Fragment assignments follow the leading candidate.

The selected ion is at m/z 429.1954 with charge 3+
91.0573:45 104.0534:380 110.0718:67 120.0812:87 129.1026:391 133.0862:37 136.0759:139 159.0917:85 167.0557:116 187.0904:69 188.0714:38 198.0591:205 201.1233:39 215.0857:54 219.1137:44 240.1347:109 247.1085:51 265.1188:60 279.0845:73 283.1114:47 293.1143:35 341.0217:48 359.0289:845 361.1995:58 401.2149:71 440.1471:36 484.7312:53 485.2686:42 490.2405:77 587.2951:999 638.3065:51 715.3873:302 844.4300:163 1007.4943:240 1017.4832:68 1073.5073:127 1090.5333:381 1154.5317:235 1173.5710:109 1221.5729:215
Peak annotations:
361.1995	y2 +RW
490.2405	y3 +E
587.2951	y4 +P
715.3873	y5 +K
844.4300	y6 +E
1007.4943	y7 +Y
1154.5317	y8 +M(+15.99)
279.0845	b2 +MM(+15.99)
1090.5333	y8-CH4SO
215.0857	b2-CH4SO
1017.4832	b8-CH4SO
265.1188	int. YE-CO
293.1143	int. YE
440.1471	int. M(+15.99)YE
104.0534	immonium M
136.0759	immonium Y
159.0917	immonium W
Match: MM(+15.99)YEKPERW
Confidence: toss-up, 50%
Other candidates: M(+15.99)MYEKPERW (toss-up, 45%)
Localization is not certain.
Source protein: Deoxycytidine kinase (DCK, P27707); Residues: 84-92; Protein's organism: Homo sapiens

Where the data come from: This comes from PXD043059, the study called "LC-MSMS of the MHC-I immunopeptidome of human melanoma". The sample is from Homo sapiens. Conditions of this sample: extract: MHC class I immunoprecipitated peptides. Measurement was carried out with no protease digestion. Spectra were acquired on orbitrap.